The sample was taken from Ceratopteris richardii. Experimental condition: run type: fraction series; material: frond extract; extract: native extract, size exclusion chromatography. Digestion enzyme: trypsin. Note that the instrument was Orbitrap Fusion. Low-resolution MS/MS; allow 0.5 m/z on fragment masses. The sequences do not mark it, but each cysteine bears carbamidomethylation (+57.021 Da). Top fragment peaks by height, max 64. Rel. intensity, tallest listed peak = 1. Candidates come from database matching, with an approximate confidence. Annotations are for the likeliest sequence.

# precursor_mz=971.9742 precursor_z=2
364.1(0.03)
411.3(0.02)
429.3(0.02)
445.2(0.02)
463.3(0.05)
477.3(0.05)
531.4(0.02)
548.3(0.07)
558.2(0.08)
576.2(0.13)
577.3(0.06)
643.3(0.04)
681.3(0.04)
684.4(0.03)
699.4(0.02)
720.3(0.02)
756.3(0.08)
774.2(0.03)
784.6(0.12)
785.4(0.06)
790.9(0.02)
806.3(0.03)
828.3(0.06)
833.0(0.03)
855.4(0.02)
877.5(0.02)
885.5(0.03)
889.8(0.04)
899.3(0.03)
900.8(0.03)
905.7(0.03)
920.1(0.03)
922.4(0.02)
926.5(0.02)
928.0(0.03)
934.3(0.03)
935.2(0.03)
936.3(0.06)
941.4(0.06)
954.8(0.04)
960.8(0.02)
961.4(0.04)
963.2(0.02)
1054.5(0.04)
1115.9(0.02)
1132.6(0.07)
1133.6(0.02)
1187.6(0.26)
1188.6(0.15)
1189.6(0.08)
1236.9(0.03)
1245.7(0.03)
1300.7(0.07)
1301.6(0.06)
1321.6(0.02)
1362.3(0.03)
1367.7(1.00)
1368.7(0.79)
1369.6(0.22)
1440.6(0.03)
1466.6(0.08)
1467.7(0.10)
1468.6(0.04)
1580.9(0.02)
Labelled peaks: 681.3: y5; 828.3: y6 +F; 941.4: y7 +I; 1054.5: y8 +I; 1367.7: y11 +PDT; 684.4: y11++; 1466.6: y12 +V; 364.1: b3 +FSE; 477.3: b4 +I; 576.2: b5 +V; 558.2: b5-H2O; 577.3: b5 iso1; 1368.7: y11 iso1
Call: FSEIVPDTIIFDDFER
How sure: 99%
PTMs: none
Calculated mass: 1941.9360 Da
Error: -1.1 ppm
Bonds covered: 7 of 15
From protein: transaldolase (KP509_29G020100, A0A8T2R5A9)
Neutral mass: 1941.934 Da
Stretches of unproven order: F1-E3, P6-T8, D12-R16